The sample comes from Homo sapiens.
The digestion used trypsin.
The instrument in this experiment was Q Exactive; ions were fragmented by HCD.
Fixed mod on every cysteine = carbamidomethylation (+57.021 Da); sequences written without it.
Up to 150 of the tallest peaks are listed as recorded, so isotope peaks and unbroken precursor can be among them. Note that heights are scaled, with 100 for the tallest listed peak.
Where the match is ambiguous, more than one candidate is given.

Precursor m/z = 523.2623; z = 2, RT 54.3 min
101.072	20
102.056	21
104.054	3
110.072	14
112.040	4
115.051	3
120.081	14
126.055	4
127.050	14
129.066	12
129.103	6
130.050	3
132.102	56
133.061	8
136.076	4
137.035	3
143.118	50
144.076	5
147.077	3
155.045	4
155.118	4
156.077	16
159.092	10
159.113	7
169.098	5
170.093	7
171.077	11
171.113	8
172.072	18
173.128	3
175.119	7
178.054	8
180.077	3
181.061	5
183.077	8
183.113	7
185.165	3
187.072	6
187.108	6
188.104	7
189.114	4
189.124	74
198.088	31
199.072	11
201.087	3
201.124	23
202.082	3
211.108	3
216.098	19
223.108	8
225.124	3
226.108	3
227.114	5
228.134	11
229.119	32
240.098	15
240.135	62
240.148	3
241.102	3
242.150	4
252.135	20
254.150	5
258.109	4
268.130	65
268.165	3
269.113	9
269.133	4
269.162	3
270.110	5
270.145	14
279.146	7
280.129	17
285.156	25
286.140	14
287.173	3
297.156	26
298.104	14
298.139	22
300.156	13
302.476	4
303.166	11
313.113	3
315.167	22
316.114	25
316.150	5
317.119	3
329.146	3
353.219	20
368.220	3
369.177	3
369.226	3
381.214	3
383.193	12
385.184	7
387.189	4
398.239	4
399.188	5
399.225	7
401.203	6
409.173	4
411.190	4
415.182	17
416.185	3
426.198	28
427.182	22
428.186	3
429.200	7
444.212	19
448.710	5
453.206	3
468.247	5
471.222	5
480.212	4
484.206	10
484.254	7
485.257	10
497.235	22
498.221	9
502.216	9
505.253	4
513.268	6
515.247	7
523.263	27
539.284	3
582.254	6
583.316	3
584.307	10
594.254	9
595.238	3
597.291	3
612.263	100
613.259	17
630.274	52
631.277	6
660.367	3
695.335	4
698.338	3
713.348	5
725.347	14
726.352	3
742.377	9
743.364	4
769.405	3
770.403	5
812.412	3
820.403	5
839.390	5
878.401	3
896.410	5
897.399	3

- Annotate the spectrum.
  132.102 -> y1 +L; 189.124 -> y2 +G; 303.166 -> y3 +N; 216.098 -> b2 +QS; 315.167 -> b3 +V; 444.212 -> b4 +E; 515.247 -> b5 +A; 630.274 -> b6 +D; 743.364 -> b7 +I; 171.113 -> y2-H2O; 285.156 -> y3-H2O; 286.140 -> y3-NH3; 398.239 -> y4-H2O; 399.225 -> y4-NH3; 513.268 -> y5-H2O; 584.307 -> y6-H2O; 713.348 -> y7-H2O; 812.412 -> y8-H2O; 198.088 -> b2-H2O; 199.072 -> b2-NH3; 297.156 -> b3-H2O; 298.139 -> b3-NH3; 426.198 -> b4-H2O; 427.182 -> b4-NH3; 497.235 -> b5-H2O; 498.221 -> b5-NH3; 612.263 -> b6-H2O; 725.347 -> b7-H2O; 839.390 -> b8-H2O; 896.410 -> b9-H2O; 897.399 -> b9-NH3; 101.072 -> a1; 188.104 -> a2; 287.173 -> a3; 523.263 -> prec++; 144.076 -> internal NG-CO; 159.113 -> internal SV-CO; 169.098 -> internal SV-H2O; 172.072 -> internal NG; 183.077 -> internal EA-H2O; 187.072 -> internal AD; 187.108 -> internal SV; 201.087 -> internal EA; 201.124 -> internal VE-CO; 211.108 -> internal VE-H2O; 228.134 -> internal IN; 229.119 -> internal VE; 298.104 -> internal EAD-H2O; 300.156 -> internal VEA; 316.114 -> internal EAD; 316.150 -> internal SVE; 387.189 -> internal SVEA; 415.182 -> internal VEAD; 429.200 -> internal EADI; 102.056 -> E immonium; 317.119 -> internal EAD isotope; 416.185 -> internal VEAD isotope; 428.186 -> b4-NH3 isotope; 631.277 -> b6 isotope; 726.352 -> b7-H2O isotope

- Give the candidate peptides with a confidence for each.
  QSVEADINGL 99%

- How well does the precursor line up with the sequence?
  With a calculated m/z of 523.2617, the error comes to +1.2 ppm.

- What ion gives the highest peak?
  You are looking at b6-H2O at m/z 612.263, which corresponds to the first 6 residues (QSVEAD), charge 1+ after loss of water.

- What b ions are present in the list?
  b2, b3, b4, b5, b6 and b7.